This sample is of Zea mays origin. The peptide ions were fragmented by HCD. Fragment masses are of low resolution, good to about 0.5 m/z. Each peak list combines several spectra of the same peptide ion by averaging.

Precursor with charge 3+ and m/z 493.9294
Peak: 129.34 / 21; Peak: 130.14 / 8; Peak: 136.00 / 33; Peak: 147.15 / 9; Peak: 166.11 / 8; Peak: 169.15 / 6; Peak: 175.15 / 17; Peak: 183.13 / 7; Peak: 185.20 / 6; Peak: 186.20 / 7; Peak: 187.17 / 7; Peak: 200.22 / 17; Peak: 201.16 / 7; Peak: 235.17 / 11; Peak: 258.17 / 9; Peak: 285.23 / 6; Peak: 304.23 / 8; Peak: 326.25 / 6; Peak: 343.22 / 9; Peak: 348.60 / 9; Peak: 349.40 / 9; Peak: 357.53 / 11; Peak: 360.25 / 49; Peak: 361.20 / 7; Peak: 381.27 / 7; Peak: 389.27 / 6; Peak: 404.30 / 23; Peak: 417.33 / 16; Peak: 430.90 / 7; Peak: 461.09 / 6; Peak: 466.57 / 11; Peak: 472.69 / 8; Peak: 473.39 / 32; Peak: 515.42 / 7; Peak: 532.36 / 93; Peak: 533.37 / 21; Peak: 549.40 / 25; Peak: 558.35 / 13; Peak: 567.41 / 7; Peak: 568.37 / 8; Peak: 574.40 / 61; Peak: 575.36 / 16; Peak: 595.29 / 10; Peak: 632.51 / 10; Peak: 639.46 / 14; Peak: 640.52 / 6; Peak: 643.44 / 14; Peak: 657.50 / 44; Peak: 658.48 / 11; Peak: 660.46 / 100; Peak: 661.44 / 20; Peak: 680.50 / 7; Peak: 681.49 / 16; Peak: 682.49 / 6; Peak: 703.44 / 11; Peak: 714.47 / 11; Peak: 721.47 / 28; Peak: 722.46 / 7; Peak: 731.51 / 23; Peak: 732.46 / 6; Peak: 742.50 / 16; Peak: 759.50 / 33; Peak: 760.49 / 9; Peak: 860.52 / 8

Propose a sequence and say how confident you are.
RFLDQVM(+15.99)TLGQR
How sure: 0.99

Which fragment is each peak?
- 175.15: y1
- 285.23: y2-H2O
- 304.23: b2
- 343.22: y3-NH3
- 360.25: y3
- 389.27: a3
- 417.33: b3
- 473.39: y4
- 515.42: b4-NH3
- 532.36: b4 or y9^2
- 574.40: y5
- 575.36: y5 iso1
- 643.44: b5-NH3
- 660.46: b5
- 661.44: b5 iso1
- 703.44: y6-H2O
- 721.47: y6
- 722.46: y6 iso1
- 742.50: b6-NH3
- 759.50: b6
- 760.49: b6 iso1

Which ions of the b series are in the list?
b2, b3, b5 and b6.